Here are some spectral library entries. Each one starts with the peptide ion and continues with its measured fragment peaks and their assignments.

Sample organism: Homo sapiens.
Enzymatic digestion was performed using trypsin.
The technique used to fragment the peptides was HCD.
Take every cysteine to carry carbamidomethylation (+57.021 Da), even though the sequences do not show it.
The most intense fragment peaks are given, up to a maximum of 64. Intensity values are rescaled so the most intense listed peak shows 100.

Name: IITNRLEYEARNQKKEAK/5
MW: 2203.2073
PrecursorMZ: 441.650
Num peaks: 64
129.10 18 y1-H2O
130.09 4 y1-NH3
136.08 10 imm. Y
147.11 6 y1
187.14 6
193.13 7
199.18 43 a2
215.14 3
218.15 17 y2
227.18 8 b2
229.15 4
293.67 4
307.67 3
329.18 6 y3-H2O
347.19 4 y3
358.21 11 y9^3+
372.20 5 internal TNR
455.58 7 y11^3+
470.01 4
475.29 6 y4
485.29 5 internal ITNR
486.51 6
486.76 5
487.01 4
490.77 20
491.02 29
491.26 20
495.27 87
495.52 100
519.04 4
519.29 6
519.54 5
523.54 19
523.79 22
528.30 4 y9-NH3^2+
536.82 16 y9^2+
544.63 4
581.64 4
582.32 6
587.64 11
592.83 5
601.34 14 y10^2+
611.32 9
614.33 17
617.33 15
620.34 10
620.67 12
626.34 39 y15^3+
649.01 4
654.02 14
654.35 19
660.02 77 y16^3+
663.35 7
673.86 3 y11-H2O^2+
674.36 5 y11-NH3^2+
682.87 18 y11^2+
688.34 4
747.39 5 y12^2+
752.39 7
777.39 3
816.43 4
880.96 6
906.43 8
916.98 3
Certainty: 99%

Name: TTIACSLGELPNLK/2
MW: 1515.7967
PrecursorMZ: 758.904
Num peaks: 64
101.07 11
110.07 9
120.08 25
129.10 30 y1-H2O
130.09 15 y1-NH3
133.04 11 imm. C(cam)
136.08 9
147.11 12 y1
155.08 6
157.10 5
159.09 10
169.10 4
175.11 13 a2
175.12 4
185.09 19 b2-H2O
185.13 13 internal IA
185.16 17
187.14 5 internal TI-CO
201.12 5 internal SL
203.10 25 b2
212.10 18 internal PN
213.16 6
215.14 9 internal TI
226.12 4
232.07 6 internal AC
234.14 9
243.13 11 internal EL
260.20 8 y2
276.13 4
298.18 39 b3-H2O
298.21 5
300.15 4 internal LGE
302.15 5
316.19 12 b3
325.19 14 internal LPN
341.22 5
342.20 4
345.16 5 internal IAC
357.21 4 y3-NH3
369.21 5 b4-H2O
374.24 5 y3
384.20 4
387.22 7 b4
454.26 12 y4-NH3
471.29 100 y4
584.38 26 y5
624.34 4
713.42 6 y6
731.34 4
736.86 4
770.44 41 y7
774.36 20
859.39 6
880.46 4
883.52 15 y8
902.45 4
967.50 4
970.55 31 y9
1113.56 4 y10-NH3
1130.58 29 y10
1200.62 4
1201.62 35 y11
1314.70 6 y12
1472.72 6
Certainty: 99%

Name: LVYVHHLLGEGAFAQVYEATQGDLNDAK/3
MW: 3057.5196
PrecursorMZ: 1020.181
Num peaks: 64
120.08 12 imm. F
136.08 14 imm. Y
185.16 12 a2
200.10 11 internal AQ
200.14 7 y2-H2O
213.16 11 b2
218.15 17 y2
219.11 7 internal AF
293.11 10 internal YE
333.18 11 y3
347.17 11 internal FAQ
376.22 11 b3
447.22 18 y4
560.30 25 y5
581.32 7 b10^2+
609.83 28 b11^2+
612.35 11 b5
631.36 11
645.35 68 b12^2+
648.33 7
675.33 12 y6
704.89 17
705.39 18
712.36 8
718.89 47 b13^2+
732.35 67 y7
749.41 13 b6
754.40 54 b14^2+
761.89 7
762.39 9
762.92 32
804.44 10
818.43 100 b15^2+
843.38 20 y8-NH3
853.98 6
854.48 7
860.41 23 y8
862.50 19 b7
867.97 51 b16^2+
868.47 65 b16^2+ isotope
949.50 15 b17^2+
961.46 58 y9
975.58 31 b8
1006.51 6
1014.02 12 b18^2+
1014.52 24 b18^2+ isotope
1015.49 7
1032.48 53 y10
1049.55 8 b19^2+
1050.04 13
1143.53 10 y11-H2O
1144.52 8 y11-NH3
1161.53 47 y11
1289.71 24 b12
1306.59 8 y12-H2O
1307.57 7 y12-NH3
1324.60 86 y12
1423.67 27 y13
1436.77 13 b13
1437.78 13 b13 isotope
1507.80 18 b14
1551.71 9 y14
1635.87 8 b15
1636.87 10 b15 isotope
Certainty: 99%